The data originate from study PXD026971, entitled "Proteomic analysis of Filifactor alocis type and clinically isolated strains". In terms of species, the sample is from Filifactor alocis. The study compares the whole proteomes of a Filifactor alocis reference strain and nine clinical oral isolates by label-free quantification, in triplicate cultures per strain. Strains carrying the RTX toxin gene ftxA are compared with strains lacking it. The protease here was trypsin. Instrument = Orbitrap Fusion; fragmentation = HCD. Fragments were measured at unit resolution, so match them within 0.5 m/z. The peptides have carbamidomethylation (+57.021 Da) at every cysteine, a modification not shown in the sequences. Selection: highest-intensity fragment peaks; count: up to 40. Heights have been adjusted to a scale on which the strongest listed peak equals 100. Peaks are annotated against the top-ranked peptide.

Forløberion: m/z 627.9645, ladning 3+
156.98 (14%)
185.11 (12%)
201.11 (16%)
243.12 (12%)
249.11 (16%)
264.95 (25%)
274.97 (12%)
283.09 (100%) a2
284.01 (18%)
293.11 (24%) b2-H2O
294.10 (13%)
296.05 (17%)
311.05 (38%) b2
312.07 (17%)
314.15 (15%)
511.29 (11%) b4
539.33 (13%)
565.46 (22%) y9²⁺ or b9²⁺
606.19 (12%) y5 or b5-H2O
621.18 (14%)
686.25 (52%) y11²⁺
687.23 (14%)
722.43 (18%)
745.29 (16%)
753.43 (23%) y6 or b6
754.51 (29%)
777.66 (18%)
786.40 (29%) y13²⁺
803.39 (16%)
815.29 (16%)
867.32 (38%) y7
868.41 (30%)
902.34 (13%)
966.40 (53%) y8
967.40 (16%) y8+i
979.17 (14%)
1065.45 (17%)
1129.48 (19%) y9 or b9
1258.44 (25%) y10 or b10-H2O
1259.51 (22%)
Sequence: FYEAIEYVNM[Oxidation]EMAKK
Reliability: 0.60
Alternative assignments: FYEAIEYVNMEM[Oxidation]AKK (0.40)
Protein match: Arginine biosynthesis bifunctional protein ArgJ (argJ, D6GTX8); Location: 257-271; Taxon: Filifactor alocis; Measured neutral mass: 1880.872 Da